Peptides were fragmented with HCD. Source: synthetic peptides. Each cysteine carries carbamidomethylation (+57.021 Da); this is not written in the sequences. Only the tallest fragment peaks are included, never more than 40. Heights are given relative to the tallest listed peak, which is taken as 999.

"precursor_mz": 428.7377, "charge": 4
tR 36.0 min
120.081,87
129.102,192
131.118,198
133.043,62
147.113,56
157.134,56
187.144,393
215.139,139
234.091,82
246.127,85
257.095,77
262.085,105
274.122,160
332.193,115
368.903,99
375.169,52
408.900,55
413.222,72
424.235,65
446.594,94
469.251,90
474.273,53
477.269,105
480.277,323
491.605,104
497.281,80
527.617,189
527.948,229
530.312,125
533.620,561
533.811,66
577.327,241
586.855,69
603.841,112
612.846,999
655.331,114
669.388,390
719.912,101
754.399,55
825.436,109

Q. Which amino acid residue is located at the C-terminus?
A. Lysine, i.e. K.

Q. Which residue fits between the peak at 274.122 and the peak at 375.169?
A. The gap equals 101.047 and corresponds to threonine (T), which has a residue mass of 101.048.

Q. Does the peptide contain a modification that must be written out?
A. No modification to report.

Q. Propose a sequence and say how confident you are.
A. LCTLASLKAVWHGQK 99%

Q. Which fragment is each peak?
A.
612.846  y11^2
533.620  y14^3
187.144  internal TL-28
669.388  y12^2
480.277  y13^3
577.327  y10^2
129.102  y1-18
274.122  b2
215.139  internal TL
332.193  y3
655.331  y5
603.841  y11-18^2
825.436  y7
477.269  y8^2
262.085  internal CT
719.912  y13^2
446.594  y12^3
469.251  y4
246.127  a2
234.091  internal CT-28
413.222  y7^2
533.811  y9^2
424.235  precursor-18^4
133.043  imm C(cam)
147.113  y1
408.900  y11^3
754.399  y6
375.169  b3

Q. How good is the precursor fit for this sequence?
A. That is an error of -1.3 ppm, since the calculated m/z is 428.7383.

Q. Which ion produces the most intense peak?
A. You are looking at y11^2 at m/z 612.846, which corresponds to the last 11 residues (ASLKAVWHGQK), charge 2+.

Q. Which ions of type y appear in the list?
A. y1, y3, y4, y5, y6, y7, y8, y9, y10, y11, y12, y13 and y14.